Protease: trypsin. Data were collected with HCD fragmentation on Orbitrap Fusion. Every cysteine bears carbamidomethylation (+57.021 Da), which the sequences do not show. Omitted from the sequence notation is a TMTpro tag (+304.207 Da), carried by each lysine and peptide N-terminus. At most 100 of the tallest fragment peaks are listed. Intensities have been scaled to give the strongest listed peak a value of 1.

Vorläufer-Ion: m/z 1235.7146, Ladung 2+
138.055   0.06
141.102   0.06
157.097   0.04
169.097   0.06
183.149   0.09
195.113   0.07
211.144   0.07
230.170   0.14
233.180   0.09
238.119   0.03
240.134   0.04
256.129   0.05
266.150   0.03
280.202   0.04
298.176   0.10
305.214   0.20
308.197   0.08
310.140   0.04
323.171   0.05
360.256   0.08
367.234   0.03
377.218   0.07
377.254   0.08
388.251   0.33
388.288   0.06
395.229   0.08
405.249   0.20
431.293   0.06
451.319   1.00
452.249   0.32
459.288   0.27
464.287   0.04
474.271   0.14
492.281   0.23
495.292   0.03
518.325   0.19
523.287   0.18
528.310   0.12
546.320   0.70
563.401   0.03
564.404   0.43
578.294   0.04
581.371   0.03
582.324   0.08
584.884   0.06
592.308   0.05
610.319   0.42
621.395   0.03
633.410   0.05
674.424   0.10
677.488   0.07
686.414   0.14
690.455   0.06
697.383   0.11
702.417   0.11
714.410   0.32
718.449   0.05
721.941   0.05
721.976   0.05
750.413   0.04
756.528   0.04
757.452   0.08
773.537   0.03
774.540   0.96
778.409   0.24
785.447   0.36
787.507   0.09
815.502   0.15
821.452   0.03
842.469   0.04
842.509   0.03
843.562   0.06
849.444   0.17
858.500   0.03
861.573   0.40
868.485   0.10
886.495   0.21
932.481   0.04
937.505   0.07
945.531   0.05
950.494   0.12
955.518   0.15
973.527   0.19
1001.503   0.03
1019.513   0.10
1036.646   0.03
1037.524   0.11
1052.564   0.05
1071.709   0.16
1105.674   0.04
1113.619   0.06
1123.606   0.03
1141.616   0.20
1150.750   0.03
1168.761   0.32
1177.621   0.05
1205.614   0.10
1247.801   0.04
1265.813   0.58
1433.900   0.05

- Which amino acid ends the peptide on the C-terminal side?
  K, that is, lysine.

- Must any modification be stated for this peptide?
  Yes. On the peptide: oxidation on M1.

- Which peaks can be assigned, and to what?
  451.319  y1
564.404  y2
677.488  y3
774.540  y4
861.573  y5
1071.709  y7
1168.761  y8
1265.813  y9
633.410  y9(2+)
1433.900  y11
452.249  b1
523.287  b2
610.319  b3
778.409  b5
849.444  b6
950.494  b7
1037.524  b8
1205.614  b10
756.528  y4-H2O
843.562  y5-H2O
1150.750  y8-H2O
1247.801  y9-H2O
459.288  b2-CH4SO
546.320  b3-CH4SO
592.308  b3-H2O
714.410  b5-CH4SO
785.447  b6-CH4SO
886.495  b7-CH4SO
932.481  b7-H2O
973.527  b8-CH4SO
1019.513  b8-H2O
1141.616  b10-CH4SO
495.292  a2
582.324  a3
750.413  a5
821.452  a6
1177.621  a10
141.102  internal PA-CO
169.097  internal PA
183.149  internal PI-CO
195.113  internal PP
211.144  internal PI
238.119  internal ASP-H2O
240.134  internal PAA
256.129  internal ASP
266.150  internal PAP
298.176  internal PIS
308.197  internal PPI
395.229  internal PPIS
405.249  internal PPPI
492.281  internal PPPIS
621.395  internal PISPII
305.214  tag ion

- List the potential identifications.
  M(ox)ASPAATSPAPPPISPIIK
Probability correct: 99%

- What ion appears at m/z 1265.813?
  The ion observed at m/z 1265.813 is y9. It represents the last 9 residues (PPPISPIIK), charge 1+.

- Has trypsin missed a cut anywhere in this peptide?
  The peptide contains none.

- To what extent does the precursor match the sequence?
  The deviation from the calculated m/z of 1235.7154 is -0.6 ppm.